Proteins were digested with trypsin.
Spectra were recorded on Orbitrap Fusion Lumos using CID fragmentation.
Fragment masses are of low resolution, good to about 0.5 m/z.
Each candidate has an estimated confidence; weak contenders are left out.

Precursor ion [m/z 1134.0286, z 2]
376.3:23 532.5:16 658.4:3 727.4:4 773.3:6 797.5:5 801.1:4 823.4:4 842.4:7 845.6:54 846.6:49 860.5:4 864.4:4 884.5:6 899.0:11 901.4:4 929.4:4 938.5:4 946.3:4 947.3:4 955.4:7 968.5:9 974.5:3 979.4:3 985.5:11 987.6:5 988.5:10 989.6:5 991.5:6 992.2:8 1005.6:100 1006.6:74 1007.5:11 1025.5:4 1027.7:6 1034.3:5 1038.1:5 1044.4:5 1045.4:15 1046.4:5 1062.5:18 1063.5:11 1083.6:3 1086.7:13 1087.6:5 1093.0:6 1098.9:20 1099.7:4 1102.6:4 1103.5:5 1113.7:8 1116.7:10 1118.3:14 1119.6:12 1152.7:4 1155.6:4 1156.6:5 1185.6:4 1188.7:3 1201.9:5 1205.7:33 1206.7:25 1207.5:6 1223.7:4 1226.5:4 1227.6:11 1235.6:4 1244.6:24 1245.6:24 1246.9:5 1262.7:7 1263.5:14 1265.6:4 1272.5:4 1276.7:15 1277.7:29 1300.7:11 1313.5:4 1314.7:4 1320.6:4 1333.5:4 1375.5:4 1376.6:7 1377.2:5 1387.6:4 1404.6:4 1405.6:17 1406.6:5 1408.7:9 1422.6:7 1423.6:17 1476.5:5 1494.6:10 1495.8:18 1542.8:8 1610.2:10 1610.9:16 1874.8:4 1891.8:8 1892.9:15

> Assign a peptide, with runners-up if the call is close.
NEDLWDSMASIC(cam)PTDGVK(tmt)
P(correct): 99%

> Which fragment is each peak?
  1005.6 y7
  1006.6 y7 13C
  845.6 y6
  1205.7 y9
  1206.7 y9 13C
  1245.6 b11-NH3
  1244.6 b11-H2O
  376.3 y1
  1062.5 b9
  1405.6 b12-NH3
  532.5 y3
  1276.7 y10
  1045.4 b9-NH3
  1063.5 b9 13C
  988.5 y7-NH3
  1891.8 b17
  1422.6 b12
  842.4 b7-H2O
  1262.7 b11
  773.3 b6
  991.5 b8
  989.6 y7-NH3 13C
  1046.4 b9-NH3 13C
  1044.4 b9-H2O
  1406.6 b12-NH3 13C
  987.6 y7-H2O
  1874.8 b17-NH3
  860.5 b7
  1404.6 b12-H2O
  974.5 b8-NH3
  658.4 b5
  1188.7 y9-NH3

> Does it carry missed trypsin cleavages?
Zero.

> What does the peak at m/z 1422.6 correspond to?
Assignment for m/z 1422.6: b12, i.e. the first 12 residues (NEDLWDSMASIC), charge 1+.

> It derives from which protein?
Endoplasmic reticulum aminopeptidase 1 (ERAP1, Q9NZ08), residues 475 to 492.